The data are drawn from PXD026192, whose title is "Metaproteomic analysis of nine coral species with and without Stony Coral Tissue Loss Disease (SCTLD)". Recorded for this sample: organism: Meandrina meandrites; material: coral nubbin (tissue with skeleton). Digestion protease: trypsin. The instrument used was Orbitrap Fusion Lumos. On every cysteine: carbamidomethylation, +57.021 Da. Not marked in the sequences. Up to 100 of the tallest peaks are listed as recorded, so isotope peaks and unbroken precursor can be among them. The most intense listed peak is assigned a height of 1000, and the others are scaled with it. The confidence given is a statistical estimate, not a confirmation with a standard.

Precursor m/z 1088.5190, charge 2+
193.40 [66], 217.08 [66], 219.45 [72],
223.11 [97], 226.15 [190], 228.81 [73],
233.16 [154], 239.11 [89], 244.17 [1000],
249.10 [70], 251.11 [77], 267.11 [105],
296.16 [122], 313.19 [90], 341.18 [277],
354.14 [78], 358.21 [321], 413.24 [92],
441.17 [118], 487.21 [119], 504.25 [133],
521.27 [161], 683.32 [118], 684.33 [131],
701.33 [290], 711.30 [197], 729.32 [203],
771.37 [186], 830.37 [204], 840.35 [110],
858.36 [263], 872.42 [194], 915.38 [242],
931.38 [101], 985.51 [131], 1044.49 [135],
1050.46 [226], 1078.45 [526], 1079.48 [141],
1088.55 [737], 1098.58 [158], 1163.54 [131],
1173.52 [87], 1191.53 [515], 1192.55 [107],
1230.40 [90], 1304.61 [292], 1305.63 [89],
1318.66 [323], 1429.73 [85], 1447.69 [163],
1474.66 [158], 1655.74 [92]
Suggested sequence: FLDDTHEGYIITSYYNPK - 99%
Modified residues: none
Formula: C101H142N22O32
Calculated mass: 2175.0161 Da
Mass error: +3.4 ppm
Backbone bonds with an ion: 11 of 17
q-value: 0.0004
Precursor neutral mass: 2175.023 Da
Assignments:
217.08  internal DT
226.15  y2-H2O
233.16  a2
239.11  internal TH
244.17  y2
267.11  internal HE
341.18  y3-NH3
358.21  y3
441.17  internal YYN
504.25  y4-NH3
521.27  y4
684.33  y5
701.33  a6
711.30  b6-H2O
729.32  b6
771.37  y6
830.37  a7
840.35  b7-H2O
858.36  b7
872.42  y7
915.38  b8
1078.45  b9
1098.58  y9
1173.52  b10-H2O
1191.53  b10
1304.61  b11
1318.66  y11
1447.69  y12
1655.74  b14